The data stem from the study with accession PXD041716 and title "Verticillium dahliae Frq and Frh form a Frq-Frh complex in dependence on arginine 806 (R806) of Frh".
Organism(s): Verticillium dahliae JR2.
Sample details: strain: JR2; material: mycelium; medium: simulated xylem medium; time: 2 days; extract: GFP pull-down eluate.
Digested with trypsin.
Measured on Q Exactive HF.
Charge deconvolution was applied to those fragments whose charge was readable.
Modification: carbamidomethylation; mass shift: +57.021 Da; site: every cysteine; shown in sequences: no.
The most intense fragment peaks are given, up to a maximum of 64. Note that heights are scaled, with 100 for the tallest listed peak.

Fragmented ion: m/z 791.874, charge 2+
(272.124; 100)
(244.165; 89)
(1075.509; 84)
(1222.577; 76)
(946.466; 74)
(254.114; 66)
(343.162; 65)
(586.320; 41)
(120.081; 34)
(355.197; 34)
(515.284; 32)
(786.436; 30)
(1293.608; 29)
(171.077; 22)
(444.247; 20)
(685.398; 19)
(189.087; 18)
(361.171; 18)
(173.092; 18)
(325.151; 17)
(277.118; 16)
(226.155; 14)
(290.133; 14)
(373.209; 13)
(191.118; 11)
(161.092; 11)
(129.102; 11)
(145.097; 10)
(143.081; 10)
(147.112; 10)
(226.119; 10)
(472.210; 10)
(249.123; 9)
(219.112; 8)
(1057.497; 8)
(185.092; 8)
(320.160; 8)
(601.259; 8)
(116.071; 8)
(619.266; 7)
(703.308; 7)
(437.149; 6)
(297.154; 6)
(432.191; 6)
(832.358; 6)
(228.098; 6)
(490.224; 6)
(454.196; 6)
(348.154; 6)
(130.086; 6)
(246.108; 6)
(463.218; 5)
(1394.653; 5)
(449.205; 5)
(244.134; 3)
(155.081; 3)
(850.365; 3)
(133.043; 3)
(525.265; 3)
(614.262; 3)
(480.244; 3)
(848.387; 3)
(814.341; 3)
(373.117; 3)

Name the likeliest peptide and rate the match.
STTAFECTVAAAEPK (confident, 99%)

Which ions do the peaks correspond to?
  147.112 y1
  244.165 y2
  373.209 y3
  444.247 y4
  515.284 y5
  586.320 y6
  786.436 y8
  946.466 y9
  1075.509 y10
  1222.577 y11
  1293.608 y12
  1394.653 y13
  189.087 b2
  290.133 b3
  361.171 b4
  129.102 y1-H2O
  130.086 y1-NH3
  226.155 y2-H2O
  355.197 y3-H2O
  1057.497 y10-H2O
  171.077 b2-H2O
  272.124 b3-H2O
  343.162 b4-H2O
  490.224 b5-H2O
  619.266 b6-H2O
  161.092 a2
  143.081 int(AA)
  145.097 int(TA-CO)
  155.081 int(TA-H2O)
  173.092 int(TA)
  191.118 int(AF-CO)
  219.112 int(AF)
  249.123 int(FE-CO)
  277.118 int(FE)
  320.160 int(TAF)
  348.154 int(AFE)
  432.191 int(CTVA)
  437.149 int(FEC)
  449.205 int(TAFE)
  120.081 imm(F)
  133.043 imm(C(cam))

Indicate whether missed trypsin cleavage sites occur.
Count: 0.

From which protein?
DJ-1/PfpI domain-containing protein (BJF96_g2356, A0AA45APF2), residues 45 to 59 (not unique: other genes encoding it, 1).

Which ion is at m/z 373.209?
m/z 373.209 is y3: the last 3 residues (EPK), charge 1+.

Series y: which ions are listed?
y1, y2, y3, y4, y5, y6, y8, y9, y10, y11, y12 and y13.